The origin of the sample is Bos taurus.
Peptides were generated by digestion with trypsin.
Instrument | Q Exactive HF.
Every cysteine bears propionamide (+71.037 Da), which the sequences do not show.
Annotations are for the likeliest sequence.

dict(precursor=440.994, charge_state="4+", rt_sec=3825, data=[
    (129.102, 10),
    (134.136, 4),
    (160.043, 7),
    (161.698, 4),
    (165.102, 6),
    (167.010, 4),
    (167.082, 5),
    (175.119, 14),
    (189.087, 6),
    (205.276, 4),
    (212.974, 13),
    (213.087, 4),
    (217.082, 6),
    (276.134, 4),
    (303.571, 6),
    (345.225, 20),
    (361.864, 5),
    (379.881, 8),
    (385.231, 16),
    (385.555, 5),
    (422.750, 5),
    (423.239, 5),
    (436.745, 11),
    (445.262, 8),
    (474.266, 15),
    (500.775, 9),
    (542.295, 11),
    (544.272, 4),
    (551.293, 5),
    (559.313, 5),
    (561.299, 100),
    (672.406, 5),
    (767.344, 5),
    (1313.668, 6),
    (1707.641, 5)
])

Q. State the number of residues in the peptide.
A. Its length is 15 residues.

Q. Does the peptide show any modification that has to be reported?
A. No modification to report.

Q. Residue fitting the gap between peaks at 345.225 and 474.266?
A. Delta = 129.041; match: glutamate (E) (residue mass 129.043).

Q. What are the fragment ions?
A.
175.119  y(1)
345.225  y(3)
474.266  y(4)
561.299  y(5)
129.102  b(2) 2+
436.745  b(7) 2+
500.775  b(8) 2+
551.293  b(9) 2+
544.272  y(5)-NH3
542.295  b(9)-H2O 2+
189.087  internal-SE-CO
217.082  internal-SE
276.134  internal-FQ

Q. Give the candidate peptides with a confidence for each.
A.
  KKEPELFQTVSEGLR (99%)

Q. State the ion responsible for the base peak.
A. m/z 561.299 is labelled y(5), which refers to the last 5 residues (SEGLR), charge 1+.

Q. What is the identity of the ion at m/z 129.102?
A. m/z 129.102 is assigned as b(2) 2+, that is, the first 2 residues (KK), charge 2+.